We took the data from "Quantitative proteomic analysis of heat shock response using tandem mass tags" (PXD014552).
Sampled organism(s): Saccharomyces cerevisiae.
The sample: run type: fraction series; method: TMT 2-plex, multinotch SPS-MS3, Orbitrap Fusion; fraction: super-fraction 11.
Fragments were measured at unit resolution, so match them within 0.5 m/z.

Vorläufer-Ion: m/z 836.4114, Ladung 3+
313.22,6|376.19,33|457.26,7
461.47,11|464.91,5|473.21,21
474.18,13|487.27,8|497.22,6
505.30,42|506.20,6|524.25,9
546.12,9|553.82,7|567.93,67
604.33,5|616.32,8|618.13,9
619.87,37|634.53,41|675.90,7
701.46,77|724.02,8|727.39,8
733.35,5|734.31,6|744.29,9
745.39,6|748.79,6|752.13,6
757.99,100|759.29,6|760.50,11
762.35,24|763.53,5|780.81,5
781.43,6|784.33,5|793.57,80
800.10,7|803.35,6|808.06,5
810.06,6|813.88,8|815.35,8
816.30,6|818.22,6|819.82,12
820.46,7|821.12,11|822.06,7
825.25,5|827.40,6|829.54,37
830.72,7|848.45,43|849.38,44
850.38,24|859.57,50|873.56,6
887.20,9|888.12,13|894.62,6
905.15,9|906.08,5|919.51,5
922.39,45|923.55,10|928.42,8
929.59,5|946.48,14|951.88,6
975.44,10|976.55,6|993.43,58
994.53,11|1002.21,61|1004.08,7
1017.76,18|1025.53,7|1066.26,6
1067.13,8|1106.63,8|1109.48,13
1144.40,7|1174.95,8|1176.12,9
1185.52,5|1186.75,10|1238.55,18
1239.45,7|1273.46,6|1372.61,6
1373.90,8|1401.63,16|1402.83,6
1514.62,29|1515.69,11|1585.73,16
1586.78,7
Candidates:
  [TMT6plex]-DGMNLVSYEYIAC[Carbamidomethyl]QEEK[TMT6plex] 99%
Modified residues: a TMT 6/10/11-plex tag on the N-terminus, carbamidomethylation on C13 and a TMT 6/10/11-plex tag on K17
Elemental formula: C103[13C]8H173N23[15N]2O36S2
Calculated monoisotopic mass: 2506.2126 Da
Organism: Saccharomyces cerevisiae
What each peak is: 376.19 y1; 505.30 y2; 762.35 y4; 922.39 y5; 993.43 y6; 497.22 y6++; 1106.63 y7; 553.82 y7++; 781.43 y10++; 859.57 b6; 946.48 b7; 1109.48 b8; 1238.55 b9; 619.87 b9++; 1401.63 b10; 701.46 b10++; 1514.62 b11; 757.99 b11++; 1585.73 b12; 793.57 b12++; 873.56 b13++; 1002.21 b15++; 487.27 y2-H2O; 616.32 y3-H2O; 744.29 y4-H2O; 975.44 y6-H2O; 748.79 b11-H2O++; 784.33 b12-H2O++; 928.42 b7-H2O or b14-H2O++; 506.20 y2 iso1; 763.53 y4 iso1; 923.55 y5 iso1; 976.55 y6-H2O iso1; 994.53 y6 iso1; 1239.45 b9 iso1; 1515.69 b11 iso1; 1586.78 b12 iso1